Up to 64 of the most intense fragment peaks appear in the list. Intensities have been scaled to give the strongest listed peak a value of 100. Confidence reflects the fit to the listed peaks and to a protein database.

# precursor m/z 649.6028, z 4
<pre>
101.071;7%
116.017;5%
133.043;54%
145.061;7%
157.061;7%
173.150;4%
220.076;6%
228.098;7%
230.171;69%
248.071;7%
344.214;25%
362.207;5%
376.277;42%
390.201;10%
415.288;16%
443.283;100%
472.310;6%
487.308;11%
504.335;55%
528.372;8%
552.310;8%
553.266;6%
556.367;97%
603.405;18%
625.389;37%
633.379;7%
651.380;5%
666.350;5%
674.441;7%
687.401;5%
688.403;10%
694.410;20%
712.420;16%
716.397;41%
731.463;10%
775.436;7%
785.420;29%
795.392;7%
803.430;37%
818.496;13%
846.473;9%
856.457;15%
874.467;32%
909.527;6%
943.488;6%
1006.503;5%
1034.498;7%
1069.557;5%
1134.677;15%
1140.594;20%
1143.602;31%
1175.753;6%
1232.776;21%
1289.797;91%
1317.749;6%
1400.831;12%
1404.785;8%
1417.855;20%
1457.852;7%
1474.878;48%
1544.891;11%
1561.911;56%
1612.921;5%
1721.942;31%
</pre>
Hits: {"(tmt)-NVLC(cam)SAC(cam)SGQGGK(tmt)SGAVQK(tmt)": "99%"}
Molecular formula: C99[13C]12H190N29[15N]3O34S2 | Theoretical neutral mass: 2594.3877 Da | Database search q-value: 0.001 | Protein: DnaJ homolog subfamily A member 2 (DNAJA2, O60884) | Protein positions: 140-158 | Organism: Homo sapiens | Precursor neutral mass: 2594.382 Da | Residues whose order the peaks leave open: none
Fragment assignments:
<pre>
101.071;7% (Q immonium)
116.017;5% (?)
133.043;54% (C(cam) immonium)
145.061;7% (internal SG)
157.061;7% (?)
173.150;4% (?)
220.076;6% (internal C(cam)S-CO)
228.098;7% (?)
230.171;69% (whole tag)
248.071;7% (internal C(cam)S)
344.214;25% (b1)
362.207;5% (?)
376.277;42% (y1)
390.201;10% (?)
415.288;16% (a2)
443.283;100% (b2)
472.310;6% (internal GGK(tmt))
487.308;11% (y2-NH3)
504.335;55% (y2)
528.372;8% (a3)
552.310;8% (?)
553.266;6% (?)
556.367;97% (b3)
603.405;18% (y3)
625.389;37% (?)
633.379;7% (?)
651.380;5% (?)
666.350;5% (?)
674.441;7% (y4)
687.401;5% (?)
688.403;10% (a4)
694.410;20% (?)
712.420;16% (?)
716.397;41% (b4)
731.463;10% (y5)
775.436;7% (a5)
785.420;29% (b5-H2O)
795.392;7% (?)
803.430;37% (b5)
818.496;13% (y6)
846.473;9% (a6)
856.457;15% (b6-H2O)
874.467;32% (b6)
909.527;6% (?)
943.488;6% (?)
1006.503;5% (a7)
1034.498;7% (b7)
1069.557;5% (?)
1134.677;15% (?)
1140.594;20% (?)
1143.602;31% (?)
1175.753;6% (y7)
1232.776;21% (y8)
1289.797;91% (y9)
1317.749;6% (?)
1400.831;12% (y10-NH3)
1404.785;8% (?)
1417.855;20% (y10)
1457.852;7% (y11-NH3)
1474.878;48% (y11)
1544.891;11% (y12-NH3)
1561.911;56% (y12)
1612.921;5% (?)
1721.942;31% (y13)
</pre>

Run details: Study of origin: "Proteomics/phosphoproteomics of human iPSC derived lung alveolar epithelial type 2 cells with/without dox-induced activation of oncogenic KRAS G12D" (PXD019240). Species: Homo sapiens. The sample: strain: iPSC line with NKX2-1 GFP and SFTPC tdTomato reporters; material: iPSC-derived alveolar epithelial type 2 cells; genotype: doxycycline-inducible KRAS G12D in AAVS1; extract: whole proteome; tmt mix: doxycycline vs vehicle. For digestion, trypsin was used. The instrument was Q Exactive HF-X. Charge deconvolution was applied to those fragments whose charge was readable.